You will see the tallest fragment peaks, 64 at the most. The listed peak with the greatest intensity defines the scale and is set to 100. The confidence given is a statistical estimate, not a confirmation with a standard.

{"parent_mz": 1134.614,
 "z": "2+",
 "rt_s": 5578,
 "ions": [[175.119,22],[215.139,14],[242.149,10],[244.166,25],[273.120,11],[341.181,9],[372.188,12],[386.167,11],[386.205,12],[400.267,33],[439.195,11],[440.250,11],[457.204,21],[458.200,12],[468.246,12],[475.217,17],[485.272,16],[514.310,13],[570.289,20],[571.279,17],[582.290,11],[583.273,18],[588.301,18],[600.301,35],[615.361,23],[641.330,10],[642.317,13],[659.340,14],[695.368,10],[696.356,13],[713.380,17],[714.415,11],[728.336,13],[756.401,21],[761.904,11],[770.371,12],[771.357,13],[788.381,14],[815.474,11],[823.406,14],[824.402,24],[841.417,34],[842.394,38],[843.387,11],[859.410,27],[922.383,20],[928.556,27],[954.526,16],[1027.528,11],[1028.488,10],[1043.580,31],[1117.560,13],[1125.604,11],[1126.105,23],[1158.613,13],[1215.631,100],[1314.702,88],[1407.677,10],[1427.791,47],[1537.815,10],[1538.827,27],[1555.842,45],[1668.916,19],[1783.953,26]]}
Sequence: LTGNVDIQIVGDDLTVTNPKR
Posterior probability: 0.99
Modifications: none | Intensity explained: 62% | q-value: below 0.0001 | Protein: Enolase (NEMVEDRAFT_v1g229475, A7S5Z0) | Residues: 308-328 | Neutral mass: 2267.213 Da | Stretches of unproven order: L1-T2, G3-N4, T15-V16, P19-K20
Annotation: 175.119 -> y1, 215.139 -> b2, 242.149 -> internal IQ, 244.166 -> a3, 273.120 -> internal TGN, 372.188 -> internal TGNV, 386.167 -> internal GNVD, 386.205 -> b4, 400.267 -> y3, 468.246 -> b5-NH3, 485.272 -> b5, 514.310 -> y4, 582.290 -> b6-H2O, 583.273 -> b6-NH3, 600.301 -> b6, 615.361 -> y5, 695.368 -> b7-H2O, 696.356 -> b7-NH3, 713.380 -> b7, 815.474 -> y7, 928.556 -> y8, 954.526 -> b9, 1043.580 -> y9, 1125.604 -> precursor-H2O++, 1126.105 -> precursor-NH3++, 1158.613 -> y10, 1215.631 -> y11, 1314.702 -> y12, 1427.791 -> y13, 1538.827 -> y14-NH3, 1555.842 -> y14, 1668.916 -> y15, 1783.953 -> y16

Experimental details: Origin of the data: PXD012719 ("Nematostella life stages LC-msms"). In terms of species, the sample is from Nematostella vectensis. Proteins were digested with trypsin. The instrument was Q Exactive, and the fragmentation method was HCD.